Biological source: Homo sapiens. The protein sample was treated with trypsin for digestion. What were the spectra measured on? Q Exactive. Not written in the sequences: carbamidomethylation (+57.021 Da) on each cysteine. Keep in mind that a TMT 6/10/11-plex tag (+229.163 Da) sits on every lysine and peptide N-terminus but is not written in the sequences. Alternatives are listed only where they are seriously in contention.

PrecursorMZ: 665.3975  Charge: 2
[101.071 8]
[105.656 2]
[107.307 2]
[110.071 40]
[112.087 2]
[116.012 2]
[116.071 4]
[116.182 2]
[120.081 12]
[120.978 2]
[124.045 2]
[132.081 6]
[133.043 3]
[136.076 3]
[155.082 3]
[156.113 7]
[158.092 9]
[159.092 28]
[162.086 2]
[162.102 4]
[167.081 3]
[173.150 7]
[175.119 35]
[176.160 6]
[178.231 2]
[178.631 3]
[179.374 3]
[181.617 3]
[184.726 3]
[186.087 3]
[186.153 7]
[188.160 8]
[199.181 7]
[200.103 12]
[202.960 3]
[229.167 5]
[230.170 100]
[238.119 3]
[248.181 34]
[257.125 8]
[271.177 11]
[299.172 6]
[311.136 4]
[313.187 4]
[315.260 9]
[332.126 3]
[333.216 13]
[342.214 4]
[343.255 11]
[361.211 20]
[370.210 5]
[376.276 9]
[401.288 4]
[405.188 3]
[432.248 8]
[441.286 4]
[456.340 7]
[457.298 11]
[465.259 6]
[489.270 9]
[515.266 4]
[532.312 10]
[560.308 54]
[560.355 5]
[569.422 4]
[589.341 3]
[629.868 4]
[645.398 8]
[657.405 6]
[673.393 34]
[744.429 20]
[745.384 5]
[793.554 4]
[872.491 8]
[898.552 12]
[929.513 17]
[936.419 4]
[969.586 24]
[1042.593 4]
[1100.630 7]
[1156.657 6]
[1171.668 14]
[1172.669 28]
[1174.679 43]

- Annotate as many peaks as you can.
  {"101.071": "Imm-Q", "112.087": "Imm-R-NH3", "158.092": "y1-NH3+", "175.119": "y1+", "200.103": "AGA internal", "230.170": "intact tag", "257.125": "AQG internal", "271.177": "y2-NH3+", "299.172": "QGL internal", "313.187": "IAQ internal", "333.216": "a1+", "361.211": "b1+", "370.210": "IAQG internal", "401.288": "y3+", "432.248": "b2+", "441.286": "y4-NH3+", "489.270": "b3+", "532.312": "a4+", "560.308": "b4+", "645.398": "a5+", "657.405": "y6+", "673.393": "b5+", "744.429": "b6+", "872.491": "b7+", "898.552": "y9+", "929.513": "b8+", "969.586": "y10+", "1042.593": "b9+"}

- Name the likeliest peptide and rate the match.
  MAGAIAQGLIR
Match probability: 0.99
Other candidates: n/a